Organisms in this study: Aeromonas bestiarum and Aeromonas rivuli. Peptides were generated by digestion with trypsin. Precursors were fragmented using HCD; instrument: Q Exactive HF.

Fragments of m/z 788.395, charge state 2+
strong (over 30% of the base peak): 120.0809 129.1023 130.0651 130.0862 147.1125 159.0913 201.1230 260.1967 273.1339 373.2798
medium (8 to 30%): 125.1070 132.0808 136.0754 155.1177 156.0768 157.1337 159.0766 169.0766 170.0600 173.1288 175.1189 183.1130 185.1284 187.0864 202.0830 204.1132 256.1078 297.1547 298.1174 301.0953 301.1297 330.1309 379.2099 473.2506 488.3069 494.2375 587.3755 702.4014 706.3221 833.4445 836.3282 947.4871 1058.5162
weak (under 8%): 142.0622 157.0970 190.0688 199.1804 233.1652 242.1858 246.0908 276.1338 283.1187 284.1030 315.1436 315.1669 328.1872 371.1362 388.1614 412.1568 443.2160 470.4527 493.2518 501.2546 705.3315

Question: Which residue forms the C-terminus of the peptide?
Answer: Lysine, K.

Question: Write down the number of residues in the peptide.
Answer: The peptide is 13 residues long.

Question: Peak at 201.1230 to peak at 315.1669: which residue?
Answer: For a gap of 114.0439, the match is asparagine (N), with residue mass 114.0429.

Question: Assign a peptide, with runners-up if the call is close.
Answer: LSNWQNMDVDLLK, probability 0.99

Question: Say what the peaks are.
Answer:
| m/z | ion |
|---|---|
| 147.1125 | y1 |
| 260.1967 | y2 |
| 373.2798 | y3 |
| 488.3069 | y4 |
| 587.3755 | y5 |
| 702.4014 | y6 |
| 833.4445 | y7 |
| 947.4871 | y8 |
| 201.1230 | b2 |
| 315.1669 | b3 |
| 129.1023 | y1-H2O |
| 130.0862 | y1-NH3 |
| 242.1858 | y2-H2O |
| 1058.5162 | y9-NH3 |
| 183.1130 | b2-H2O |
| 297.1547 | b3-H2O |
| 173.1288 | a2 |
| 202.0830 | internal SN |
| 246.0908 | internal NM |
| 273.1339 | internal NW-CO |
| 301.1297 | internal NW |
| 315.1436 | internal WQ |
| 328.1872 | internal VDL |
| 330.1309 | internal DVD |
| 388.1614 | internal SNW |
| 443.2160 | internal DVDL |
| 159.0913 | W immonium |

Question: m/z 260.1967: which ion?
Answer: Identity of m/z 260.1967: y2 - the last 2 residues (LK), charge 1+.